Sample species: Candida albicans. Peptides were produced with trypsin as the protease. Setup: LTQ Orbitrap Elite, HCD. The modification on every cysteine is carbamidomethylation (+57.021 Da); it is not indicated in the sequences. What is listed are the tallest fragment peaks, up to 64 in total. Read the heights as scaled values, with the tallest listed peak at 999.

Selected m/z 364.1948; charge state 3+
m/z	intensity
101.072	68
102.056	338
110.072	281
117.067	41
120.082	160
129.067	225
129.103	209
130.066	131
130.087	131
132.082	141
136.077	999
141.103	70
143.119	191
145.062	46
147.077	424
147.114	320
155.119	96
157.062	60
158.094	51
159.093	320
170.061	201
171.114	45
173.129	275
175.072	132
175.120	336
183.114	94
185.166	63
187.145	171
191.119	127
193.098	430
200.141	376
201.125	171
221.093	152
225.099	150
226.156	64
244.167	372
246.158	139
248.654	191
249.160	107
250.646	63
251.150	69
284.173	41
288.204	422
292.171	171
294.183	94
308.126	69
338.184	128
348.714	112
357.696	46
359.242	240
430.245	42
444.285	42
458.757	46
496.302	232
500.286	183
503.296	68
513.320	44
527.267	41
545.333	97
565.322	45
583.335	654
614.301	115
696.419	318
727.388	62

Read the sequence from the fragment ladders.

Given a precursor m/z of 364.1948 and a charge of 3+, the neutral mass equals 1089.563 Da.

y series, read from the C-terminus, starting from water plus a proton (19.018):
y1 175.120: +156.102 = R
y2 246.158: +71.038 = A
y3 359.242: +113.084 = L/I
y4 496.302: +137.060 = H
y5 583.335: +87.033 = S
y6 696.419: +113.084 = L/I
Interval from the last y ion to the full peptide (MH+): 394.15 = an unresolved gap

Together the steps give [394.15]LSHLAR, with each open stretch written as its mass. L is written for L/I.

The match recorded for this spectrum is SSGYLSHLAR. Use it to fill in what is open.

394.15 = SSGY (calculated 394.149)
Its calculated mass is 1089.557 Da, and the precursor gives 1089.563.

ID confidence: secure, 99%
Fragment matches: 136.077 [Y immonium], 583.335 [y5+], 147.077 [a2+], 175.120 [y1+], 696.419 [y6+], 110.072 [H immonium], 359.242 [y3+], 496.302 [y4+], 248.654 [y4++], 292.171 [y5++], 246.158 [y2+], 175.072 [b2+], 338.184 [int. LSH], 348.714 [y6++], 308.126 [int. SGY], 157.062 [b2-H2O+], 158.094 [y1-NH3+], 458.757 [y8++], 565.322 [y5-H2O+], 430.245 [y7++]